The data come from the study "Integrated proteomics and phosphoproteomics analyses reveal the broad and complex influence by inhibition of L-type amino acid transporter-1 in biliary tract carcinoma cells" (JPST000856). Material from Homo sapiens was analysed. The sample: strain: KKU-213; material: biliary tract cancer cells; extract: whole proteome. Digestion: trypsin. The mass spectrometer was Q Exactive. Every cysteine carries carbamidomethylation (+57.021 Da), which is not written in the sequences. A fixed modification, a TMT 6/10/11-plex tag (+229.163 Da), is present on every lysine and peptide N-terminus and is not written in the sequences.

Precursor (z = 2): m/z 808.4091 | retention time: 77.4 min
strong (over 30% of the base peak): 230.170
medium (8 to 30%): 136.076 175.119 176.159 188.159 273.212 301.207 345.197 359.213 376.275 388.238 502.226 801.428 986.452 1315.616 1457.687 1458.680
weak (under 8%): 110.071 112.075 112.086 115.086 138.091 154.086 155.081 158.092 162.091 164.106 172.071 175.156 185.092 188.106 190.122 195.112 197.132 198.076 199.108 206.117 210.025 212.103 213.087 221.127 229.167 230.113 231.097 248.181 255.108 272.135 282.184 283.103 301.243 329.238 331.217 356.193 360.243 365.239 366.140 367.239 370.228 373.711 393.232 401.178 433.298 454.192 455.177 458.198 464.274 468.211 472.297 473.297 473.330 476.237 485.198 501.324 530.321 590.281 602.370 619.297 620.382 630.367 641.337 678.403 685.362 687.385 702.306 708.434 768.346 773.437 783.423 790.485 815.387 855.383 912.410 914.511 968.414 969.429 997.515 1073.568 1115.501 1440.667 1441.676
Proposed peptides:
- ASLEGNLAETEN(-nh3)R (confidence 0.75)
Explained peaks:
y(1) +R 175.119
y(2) +N(-nh3) 272.135
y(3) +E 401.178
y(4) +T 502.226
y(6) +AE 702.306
y(7) +L 815.387
y(9) +GN 986.452
y(10) +E 1115.501
y(12) +SL 1315.616
b(1) +A 301.207
b(2) +S 388.238
b(3) +L 501.324
b(4) +E 630.367
b(5) +G 687.385
b(6) +N 801.428
b(7) +L 914.511
y(1)-NH3 158.092
y(2)-NH3 255.108
y(4)-NH3 485.198
y(8)-NH3 912.410
y(9)-NH3 969.429
b(2)-H2O 370.228
b(6)-H2O 783.423
a(1) 273.212
a(2) 360.243
a(3) 473.330
a(4) 602.370
a(6) 773.437
internal GNLA 356.193
imm. R-NH3 112.086
intact tag 230.170